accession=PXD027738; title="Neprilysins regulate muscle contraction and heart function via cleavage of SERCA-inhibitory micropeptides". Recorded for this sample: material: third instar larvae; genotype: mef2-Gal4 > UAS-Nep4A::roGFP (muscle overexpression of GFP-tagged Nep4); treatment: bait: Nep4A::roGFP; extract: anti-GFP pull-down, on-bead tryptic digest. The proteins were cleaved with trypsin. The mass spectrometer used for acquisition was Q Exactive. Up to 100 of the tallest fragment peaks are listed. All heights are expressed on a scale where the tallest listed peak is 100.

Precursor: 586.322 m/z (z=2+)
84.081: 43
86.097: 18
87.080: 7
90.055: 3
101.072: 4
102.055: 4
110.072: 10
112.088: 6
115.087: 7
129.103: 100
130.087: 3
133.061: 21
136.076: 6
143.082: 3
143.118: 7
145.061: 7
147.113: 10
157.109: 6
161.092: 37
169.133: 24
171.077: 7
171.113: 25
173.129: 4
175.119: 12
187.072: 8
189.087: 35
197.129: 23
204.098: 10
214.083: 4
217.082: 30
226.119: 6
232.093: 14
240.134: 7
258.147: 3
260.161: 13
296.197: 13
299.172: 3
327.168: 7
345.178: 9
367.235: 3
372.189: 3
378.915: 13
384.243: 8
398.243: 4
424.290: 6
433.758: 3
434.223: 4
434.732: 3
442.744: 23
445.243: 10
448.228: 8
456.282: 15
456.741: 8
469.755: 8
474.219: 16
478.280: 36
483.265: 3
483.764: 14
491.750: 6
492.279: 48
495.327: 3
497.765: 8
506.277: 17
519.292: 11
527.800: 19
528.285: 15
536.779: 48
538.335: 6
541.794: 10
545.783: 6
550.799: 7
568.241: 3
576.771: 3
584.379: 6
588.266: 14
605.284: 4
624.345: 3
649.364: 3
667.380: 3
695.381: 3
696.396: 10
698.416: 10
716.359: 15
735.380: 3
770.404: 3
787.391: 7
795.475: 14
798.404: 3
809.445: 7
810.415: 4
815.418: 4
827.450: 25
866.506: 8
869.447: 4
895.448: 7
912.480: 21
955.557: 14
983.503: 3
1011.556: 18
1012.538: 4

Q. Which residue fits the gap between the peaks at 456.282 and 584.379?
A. The peaks are 128.097 apart, matching lysine (K) with residue mass 128.095.

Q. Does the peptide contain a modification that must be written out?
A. Negative.

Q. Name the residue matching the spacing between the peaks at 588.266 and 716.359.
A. gap=128.093; residue=lysine (K); residue mass=128.095

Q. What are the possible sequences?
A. SEKENKPVVAA
Match confidence: 0.99

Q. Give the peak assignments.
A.
- imm(K-NH3), 84.081
- y1, 90.055
- imm(E), 102.055
- y2-H2O, 143.082
- y2, 161.092
- a2, 189.087
- b2, 217.082
- y3, 260.161
- internal PVV, 296.197
- b3-H2O, 327.168
- b3, 345.178
- internal PVVA, 367.235
- internal KEN, 372.189
- internal KPVV, 424.290
- b8-NH3^2+, 448.228
- y5, 456.282
- b8^2+, 456.741
- b4, 474.219
- y9^2+, 478.280
- b9-NH3^2+, 497.765
- b9^2+, 506.277
- b10^2+, 541.794
- y6, 584.379
- b5, 588.266
- y7, 698.416
- b6, 716.359
- y8-H2O, 809.445
- b8-NH3, 895.448
- b8, 912.480
- y9, 955.557
- b9, 1011.556